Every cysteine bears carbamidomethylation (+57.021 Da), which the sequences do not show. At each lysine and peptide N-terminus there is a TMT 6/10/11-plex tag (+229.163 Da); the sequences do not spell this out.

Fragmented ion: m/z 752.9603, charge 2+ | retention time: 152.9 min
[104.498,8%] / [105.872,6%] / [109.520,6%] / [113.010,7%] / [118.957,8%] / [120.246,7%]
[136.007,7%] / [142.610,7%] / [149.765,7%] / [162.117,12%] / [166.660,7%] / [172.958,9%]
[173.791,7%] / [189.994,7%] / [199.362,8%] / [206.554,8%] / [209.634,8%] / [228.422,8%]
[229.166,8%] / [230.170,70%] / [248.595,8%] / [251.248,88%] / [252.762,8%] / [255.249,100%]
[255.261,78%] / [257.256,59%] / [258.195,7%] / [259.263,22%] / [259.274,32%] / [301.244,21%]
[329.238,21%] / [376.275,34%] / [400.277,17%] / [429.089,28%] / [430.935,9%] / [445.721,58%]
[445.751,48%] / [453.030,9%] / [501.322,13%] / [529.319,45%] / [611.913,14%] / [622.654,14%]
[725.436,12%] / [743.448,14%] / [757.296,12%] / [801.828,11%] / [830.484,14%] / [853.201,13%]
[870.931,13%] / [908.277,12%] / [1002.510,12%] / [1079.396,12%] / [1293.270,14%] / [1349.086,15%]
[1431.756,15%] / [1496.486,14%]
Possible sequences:
  VAEITSWLK 98%
Precursor mass error: -0.4 ppm
Matched intensity: 23%
Protein: 5'-3' exoribonuclease 1 (A0A3Q2FUM3)
Protein positions: 980-988
Species: Cyprinodon variegatus
Residues whose order the peaks leave open: I4-T5, W7-L8
Identified fragments: 230.170 = cleaved tag | 301.244 = a1 | 329.238 = b1 | 376.275 = y1 | 400.277 = b2 | 501.322 = a3 | 529.319 = b3 | 725.436 = b5-H2O | 743.448 = b5 | 830.484 = b6

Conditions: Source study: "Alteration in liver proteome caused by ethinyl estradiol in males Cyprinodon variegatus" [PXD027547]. Source organism: Cyprinodon variegatus. Conditions of this sample: run type: fraction series; material: liver; sex: male; TMT mix: 5 ethinyl estradiol 100 ng/L pools and 5 solvent control (DMSO) pools; time: 7 days exposure. Proteins were subjected to digestion with trypsin. The mass spectrometer used for acquisition was LTQ Orbitrap Elite.